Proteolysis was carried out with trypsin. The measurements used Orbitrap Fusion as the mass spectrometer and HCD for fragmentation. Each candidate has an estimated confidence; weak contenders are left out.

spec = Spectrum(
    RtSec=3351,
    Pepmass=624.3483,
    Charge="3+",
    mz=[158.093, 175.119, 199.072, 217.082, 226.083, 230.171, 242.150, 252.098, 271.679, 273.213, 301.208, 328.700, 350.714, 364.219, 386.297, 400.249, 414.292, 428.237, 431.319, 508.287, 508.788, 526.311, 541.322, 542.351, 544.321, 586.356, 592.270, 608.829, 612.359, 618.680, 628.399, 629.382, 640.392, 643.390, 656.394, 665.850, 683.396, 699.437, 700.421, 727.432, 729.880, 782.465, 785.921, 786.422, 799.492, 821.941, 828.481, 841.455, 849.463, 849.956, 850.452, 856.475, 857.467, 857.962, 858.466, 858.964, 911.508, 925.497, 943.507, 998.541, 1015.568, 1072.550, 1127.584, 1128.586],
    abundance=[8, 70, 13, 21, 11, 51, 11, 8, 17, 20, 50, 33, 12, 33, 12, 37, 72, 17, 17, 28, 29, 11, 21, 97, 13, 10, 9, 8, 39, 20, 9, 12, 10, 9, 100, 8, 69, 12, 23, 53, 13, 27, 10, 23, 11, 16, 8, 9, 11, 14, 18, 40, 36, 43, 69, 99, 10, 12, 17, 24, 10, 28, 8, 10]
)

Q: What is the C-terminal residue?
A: R, arginine.

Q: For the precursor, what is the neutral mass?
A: Taking the proton mass 1.00728 off the m/z and then multiplying by 3 gives 1870.023 Da.

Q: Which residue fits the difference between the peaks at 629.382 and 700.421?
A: The spacing comes out at 71.039. That corresponds to alanine (A), residue mass 71.037.

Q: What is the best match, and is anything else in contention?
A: [TMT6plex]-ALQNAESEVAALNRR, 99%

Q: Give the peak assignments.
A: b4 at 656.39, b3 at 542.35, b2 at 414.29, y1 at 175.12, y6-NH3 at 683.40, b5 at 727.43, tag ion at 230.17, b1 at 301.21, b6 at 856.48, y5-NH3 at 612.36, y7^2 at 400.25, y9^2 13C at 508.79, b8 at 1072.55, y9^2 at 508.29, y7-NH3 at 782.47, y9-NH3 at 998.54, y6 at 700.42, y4-NH3 at 541.32, int. ES at 217.08, parent-NH3^3 at 618.68, a1 at 273.21, y3-NH3 at 428.24, b7 at 943.51, int. ES-H2O at 199.07, b7-H2O at 925.50, y5 at 629.38, y6^2 at 350.71, a5 at 699.44, a2 at 386.30, int. LQ at 242.15, y7 at 799.49, y9 at 1015.57, y8-NH3 at 911.51, y10-NH3 13C at 1128.59, y14^2 at 785.92, a4 at 628.40, y1-NH3 at 158.09, y10-NH3 at 1127.58, a6 at 828.48

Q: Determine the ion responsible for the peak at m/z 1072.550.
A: m/z 1072.550 is due to b8, that is, the first 8 residues (ALQNAESE), charge 1+.

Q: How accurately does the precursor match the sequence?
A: The deviation from the calculated m/z of 624.3481 is +0.4 ppm.

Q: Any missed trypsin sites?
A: The missed-cleavage count is 1, with no cut after R14.

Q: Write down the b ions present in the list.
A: b1, b2, b3, b4, b5, b6, b7 and b8.